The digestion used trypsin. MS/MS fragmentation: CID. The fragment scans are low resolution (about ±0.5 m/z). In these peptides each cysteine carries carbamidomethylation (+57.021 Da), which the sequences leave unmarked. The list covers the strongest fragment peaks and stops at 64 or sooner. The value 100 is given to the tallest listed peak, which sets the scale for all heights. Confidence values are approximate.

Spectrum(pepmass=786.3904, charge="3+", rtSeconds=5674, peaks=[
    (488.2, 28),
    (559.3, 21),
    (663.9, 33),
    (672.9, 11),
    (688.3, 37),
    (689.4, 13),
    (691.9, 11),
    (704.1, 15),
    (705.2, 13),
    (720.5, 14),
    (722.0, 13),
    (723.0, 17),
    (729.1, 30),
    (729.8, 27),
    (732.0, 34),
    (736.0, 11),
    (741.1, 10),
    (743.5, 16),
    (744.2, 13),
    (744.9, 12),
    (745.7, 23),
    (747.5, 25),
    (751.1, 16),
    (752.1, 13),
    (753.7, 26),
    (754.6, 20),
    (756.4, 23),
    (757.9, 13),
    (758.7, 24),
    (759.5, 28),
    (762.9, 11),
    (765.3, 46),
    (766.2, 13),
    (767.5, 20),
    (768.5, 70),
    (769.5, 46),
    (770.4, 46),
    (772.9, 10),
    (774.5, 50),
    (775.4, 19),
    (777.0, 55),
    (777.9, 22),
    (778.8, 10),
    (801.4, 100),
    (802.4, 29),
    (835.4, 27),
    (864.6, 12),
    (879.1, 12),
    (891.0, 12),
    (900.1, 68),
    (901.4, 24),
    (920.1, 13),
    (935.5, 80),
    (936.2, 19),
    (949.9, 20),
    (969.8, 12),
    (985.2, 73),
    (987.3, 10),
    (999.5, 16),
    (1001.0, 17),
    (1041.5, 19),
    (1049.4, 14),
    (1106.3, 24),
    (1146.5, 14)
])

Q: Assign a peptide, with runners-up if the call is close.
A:
1. GALDYSDFKDVDMVIEAVIEK, confident

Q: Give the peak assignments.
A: 488.2 y4; 559.3 y5; 663.9 b12++; 688.3 y6; 689.4 y6 M+1; 729.1 b13++; 744.9 y13++; 801.4 y7; 802.4 y7 M+1; 835.4 b15++; 900.1 b16++; 935.5 b17++; 985.2 b18++; 1001.0 y17++; 1041.5 b19++; 1146.5 y10

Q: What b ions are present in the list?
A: b12, b13, b15, b16, b17, b18 and b19.

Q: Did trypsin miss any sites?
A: It contains 1, located after K9.

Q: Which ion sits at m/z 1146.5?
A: The peak at m/z 1146.5 comes from y10, that is, the last 10 residues (DMVIEAVIEK), charge 1+.